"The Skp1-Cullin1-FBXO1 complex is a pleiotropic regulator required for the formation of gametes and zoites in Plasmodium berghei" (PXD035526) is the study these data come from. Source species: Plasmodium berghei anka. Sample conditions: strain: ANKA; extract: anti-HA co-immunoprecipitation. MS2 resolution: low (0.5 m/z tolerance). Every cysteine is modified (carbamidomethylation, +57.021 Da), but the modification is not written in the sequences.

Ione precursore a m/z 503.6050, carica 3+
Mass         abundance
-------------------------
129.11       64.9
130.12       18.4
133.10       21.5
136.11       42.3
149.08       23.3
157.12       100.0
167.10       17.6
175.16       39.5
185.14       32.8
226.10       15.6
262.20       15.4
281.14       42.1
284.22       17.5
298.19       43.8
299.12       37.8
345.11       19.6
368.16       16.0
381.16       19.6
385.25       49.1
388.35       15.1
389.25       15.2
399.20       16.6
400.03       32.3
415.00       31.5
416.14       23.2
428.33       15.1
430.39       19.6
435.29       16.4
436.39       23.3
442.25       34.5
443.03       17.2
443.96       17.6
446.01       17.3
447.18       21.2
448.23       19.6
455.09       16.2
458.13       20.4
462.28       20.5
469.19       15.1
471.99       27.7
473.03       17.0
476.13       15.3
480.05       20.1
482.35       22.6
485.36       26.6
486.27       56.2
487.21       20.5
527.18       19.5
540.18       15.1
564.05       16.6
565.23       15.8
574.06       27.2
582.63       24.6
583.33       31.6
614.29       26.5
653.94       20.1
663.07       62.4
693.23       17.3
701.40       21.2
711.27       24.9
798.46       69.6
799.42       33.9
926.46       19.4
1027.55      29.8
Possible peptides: {"AICHTQPSKTPLR": 0.99}
Modified residues: only the fixed ones
Molecular formula: C64H109N21O19S
Calculated mass: 1507.7929 Da
Precursor error: +0.2 ppm
Matched intensity: 42%
Peak annotations: 157.12 -> a2 or y1-H2O | 798.46 -> y7 | 663.07 -> y11(2+) | 486.27 -> y4 | 385.25 -> y3 | 175.16 -> y1 | 442.25 -> y11(3+) | 799.42 -> y7 M+1 | 185.14 -> b2 | 400.03 -> y7(2+) | 1027.55 -> y9 | 614.29 -> y5 | 711.27 -> b6 | 701.40 -> y6 | 487.21 -> y4 M+1 | 653.94 -> y11-H2O(2+) | 345.11 -> b3 | 926.46 -> y8 | 167.10 -> b2-H2O | 368.16 -> y3-NH3